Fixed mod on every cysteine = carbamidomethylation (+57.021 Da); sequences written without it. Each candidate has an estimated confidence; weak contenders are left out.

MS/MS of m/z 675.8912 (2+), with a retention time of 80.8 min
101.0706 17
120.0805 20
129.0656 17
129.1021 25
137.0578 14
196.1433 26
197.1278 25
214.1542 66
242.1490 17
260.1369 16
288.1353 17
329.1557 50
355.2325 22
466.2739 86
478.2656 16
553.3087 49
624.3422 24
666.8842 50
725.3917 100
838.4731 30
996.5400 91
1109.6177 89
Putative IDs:
1. QLLGTLTASPPPR, probability 99%
PTMs: none
Calculated mass: 1349.7667 Da
Share of listed intensity explained: 74%
Bond coverage: 7 of 12
Stretches of unproven order: Q1-L2, G4-T5, P10-R13
Peak annotations:
101.0706 17 a(1)
120.0805 20 ?
129.0656 17 ?
129.1021 25 ?
137.0578 14 ?
196.1433 26 ?
197.1278 25 ?
214.1542 66 a(2)
242.1490 17 b(2)
260.1369 16 ?
288.1353 17 ?
329.1557 50 ?
355.2325 22 b(3)
466.2739 86 y(4)
478.2656 16 ?
553.3087 49 y(5)
624.3422 24 y(6)
666.8842 50 precursor-18^2
725.3917 100 y(7)
838.4731 30 y(8)
996.5400 91 y(10)
1109.6177 89 y(11)

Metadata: organism=Chlamydomonas reinhardtii. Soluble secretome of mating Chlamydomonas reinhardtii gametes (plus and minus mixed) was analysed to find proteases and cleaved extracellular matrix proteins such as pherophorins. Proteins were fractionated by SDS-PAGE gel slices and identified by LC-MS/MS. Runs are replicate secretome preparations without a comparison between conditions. Protein cleavage by trypsin. Instrument used: Orbitrap Fusion.